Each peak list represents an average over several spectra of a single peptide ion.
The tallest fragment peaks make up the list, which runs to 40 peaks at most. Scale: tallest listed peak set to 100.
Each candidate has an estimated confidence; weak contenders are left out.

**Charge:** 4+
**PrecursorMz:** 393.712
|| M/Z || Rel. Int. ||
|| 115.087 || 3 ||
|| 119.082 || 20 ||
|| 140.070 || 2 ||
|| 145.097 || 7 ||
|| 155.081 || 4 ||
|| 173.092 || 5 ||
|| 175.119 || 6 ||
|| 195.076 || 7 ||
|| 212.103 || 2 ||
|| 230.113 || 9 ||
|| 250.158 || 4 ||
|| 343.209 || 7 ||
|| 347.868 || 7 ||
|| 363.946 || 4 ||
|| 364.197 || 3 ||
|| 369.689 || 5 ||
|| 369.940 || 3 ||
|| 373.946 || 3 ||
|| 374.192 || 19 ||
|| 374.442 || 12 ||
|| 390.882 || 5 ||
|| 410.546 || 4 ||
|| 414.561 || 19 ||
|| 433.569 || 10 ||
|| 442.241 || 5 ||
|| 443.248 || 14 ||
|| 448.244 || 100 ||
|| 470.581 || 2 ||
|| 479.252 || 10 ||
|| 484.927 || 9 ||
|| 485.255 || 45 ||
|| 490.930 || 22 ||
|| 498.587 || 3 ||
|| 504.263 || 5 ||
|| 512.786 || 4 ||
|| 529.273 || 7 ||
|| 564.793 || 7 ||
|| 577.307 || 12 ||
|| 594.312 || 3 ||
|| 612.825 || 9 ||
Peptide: TQTAERPSTTRPAR [secure, 99%]
Molecular formula: C63H110N24O23
Monoisotopic mass: 1570.8176 Da
Intensity explained: 58%
Bonds covered: 9 of 13
From protein: Cell division protein DamX (damX, P11557)
Organism: Escherichia coli
Assigned peaks: 175.119 -> y1, 343.209 -> y3, 250.158 -> y4++, 443.248 -> y8++, 347.868 -> y9+++, 390.882 -> y10+++, 414.561 -> y11+++, 448.244 -> y12+++, 490.930 -> y13+++, 230.113 -> b2, 410.546 -> b11+++, 512.786 -> y9-NH3++, 577.307 -> y10-NH3++, 612.825 -> y11-NH3++, 212.103 -> b2-H2O, 145.097 -> int(TA-CO), 155.081 -> int(TA-H2O), 173.092 -> int(TA), 442.241 -> int(RPST)

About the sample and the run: Material from Escherichia coli was analysed. The fragments were produced by HCD.